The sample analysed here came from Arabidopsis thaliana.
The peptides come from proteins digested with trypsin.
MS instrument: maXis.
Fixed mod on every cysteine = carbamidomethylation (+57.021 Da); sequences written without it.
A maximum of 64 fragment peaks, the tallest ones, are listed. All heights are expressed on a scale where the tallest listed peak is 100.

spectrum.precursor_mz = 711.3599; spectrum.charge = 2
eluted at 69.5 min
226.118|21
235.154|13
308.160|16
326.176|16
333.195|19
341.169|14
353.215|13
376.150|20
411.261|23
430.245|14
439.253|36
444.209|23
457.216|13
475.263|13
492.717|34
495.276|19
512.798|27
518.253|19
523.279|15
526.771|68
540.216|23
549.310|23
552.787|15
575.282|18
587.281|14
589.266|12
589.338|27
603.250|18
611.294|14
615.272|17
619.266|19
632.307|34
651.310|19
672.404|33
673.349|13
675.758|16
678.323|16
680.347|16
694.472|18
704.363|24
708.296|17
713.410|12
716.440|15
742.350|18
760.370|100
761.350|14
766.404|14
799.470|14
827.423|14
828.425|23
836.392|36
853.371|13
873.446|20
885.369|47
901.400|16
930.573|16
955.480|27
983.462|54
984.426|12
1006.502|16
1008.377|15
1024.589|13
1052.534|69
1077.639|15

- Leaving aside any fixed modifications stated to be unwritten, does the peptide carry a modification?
  Yes, the peptide bears cyclisation to pyroglutamate on the N-terminus and oxidation on M9.

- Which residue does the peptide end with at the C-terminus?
  Lysine (K)

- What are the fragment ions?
  308.160,b3-H2O
326.176,b3
333.195,y2
411.261,a4
430.245,y3
439.253,b4
673.349,b6
678.323,y5
827.423,b8-H2O
828.425,b8-NH3
836.392,y7
983.462,y8

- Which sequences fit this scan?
  [Gln->pyro-Glu]-QTLLFSATM[Oxidation]PWK - 99%

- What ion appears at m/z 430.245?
  mz=430.245; ion=y3; description=the last 3 residues (PWK), charge 1+

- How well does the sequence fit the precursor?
  By calculation the m/z is 711.3603, which means an error of -0.6 ppm.

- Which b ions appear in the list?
  b3, b4 and b6.